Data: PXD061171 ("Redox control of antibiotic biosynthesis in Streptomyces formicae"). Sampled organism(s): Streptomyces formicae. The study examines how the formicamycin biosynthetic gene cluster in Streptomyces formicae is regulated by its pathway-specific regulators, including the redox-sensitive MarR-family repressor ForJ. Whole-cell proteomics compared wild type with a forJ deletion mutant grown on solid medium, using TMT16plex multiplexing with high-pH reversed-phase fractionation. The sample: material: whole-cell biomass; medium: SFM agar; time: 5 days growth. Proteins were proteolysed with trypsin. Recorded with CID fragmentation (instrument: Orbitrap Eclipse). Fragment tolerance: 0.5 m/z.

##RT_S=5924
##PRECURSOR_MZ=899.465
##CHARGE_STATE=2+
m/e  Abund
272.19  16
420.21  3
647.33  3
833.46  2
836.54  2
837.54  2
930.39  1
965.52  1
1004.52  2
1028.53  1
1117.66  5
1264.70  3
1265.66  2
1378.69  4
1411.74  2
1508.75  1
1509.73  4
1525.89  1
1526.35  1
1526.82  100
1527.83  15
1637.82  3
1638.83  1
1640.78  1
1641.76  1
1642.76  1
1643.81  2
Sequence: (tmtpro)-DINWGNIFFDPR (near certain)
Modifications: a TMTpro tag on the N-terminus | Molecular formula: C78[13C]7H121N19[15N]2O22 | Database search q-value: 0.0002 | Protein match: Kinase protein (KY5_6289, A0A291QIF5)
Explained peaks: 272.19 y(2); 1378.69 y(11); 420.21 b(1); 647.33 b(3); 833.46 b(4); 1004.52 b(6); 1117.66 b(7); 1264.70 b(8); 1411.74 b(9); 1526.82 b(10); 1508.75 b(10)-18; 1509.73 b(10)-17; 1527.83 b(10) M+1